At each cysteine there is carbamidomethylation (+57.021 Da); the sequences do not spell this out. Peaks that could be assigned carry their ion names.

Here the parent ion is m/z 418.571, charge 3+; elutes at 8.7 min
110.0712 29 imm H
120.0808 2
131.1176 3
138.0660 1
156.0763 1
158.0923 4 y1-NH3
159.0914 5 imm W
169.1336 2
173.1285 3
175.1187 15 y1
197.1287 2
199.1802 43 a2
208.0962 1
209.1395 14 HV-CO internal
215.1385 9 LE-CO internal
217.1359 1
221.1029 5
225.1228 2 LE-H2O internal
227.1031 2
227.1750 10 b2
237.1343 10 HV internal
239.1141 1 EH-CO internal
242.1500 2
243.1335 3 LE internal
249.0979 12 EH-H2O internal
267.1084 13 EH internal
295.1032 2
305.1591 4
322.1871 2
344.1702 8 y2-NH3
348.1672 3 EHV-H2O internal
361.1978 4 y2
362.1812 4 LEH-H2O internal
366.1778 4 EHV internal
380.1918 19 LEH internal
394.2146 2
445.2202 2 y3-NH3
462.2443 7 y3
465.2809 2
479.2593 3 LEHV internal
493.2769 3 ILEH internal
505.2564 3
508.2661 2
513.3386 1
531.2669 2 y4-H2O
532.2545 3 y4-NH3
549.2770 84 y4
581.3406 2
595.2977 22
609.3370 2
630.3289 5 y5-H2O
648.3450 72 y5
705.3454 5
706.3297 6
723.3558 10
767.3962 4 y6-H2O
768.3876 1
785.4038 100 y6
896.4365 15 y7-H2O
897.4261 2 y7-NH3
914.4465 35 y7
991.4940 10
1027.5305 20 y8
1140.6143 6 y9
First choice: IILEHVSTWR
Estimated confidence: firm
Chemical formula: C58H92N16O15
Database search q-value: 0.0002
Neutral mass: 1252.691 Da

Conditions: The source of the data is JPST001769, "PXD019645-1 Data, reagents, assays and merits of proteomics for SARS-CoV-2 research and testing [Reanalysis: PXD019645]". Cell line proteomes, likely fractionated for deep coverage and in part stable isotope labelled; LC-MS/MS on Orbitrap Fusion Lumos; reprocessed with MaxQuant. Proteins were cut into peptides with trypsin. For these measurements the instrument was Orbitrap Fusion Lumos.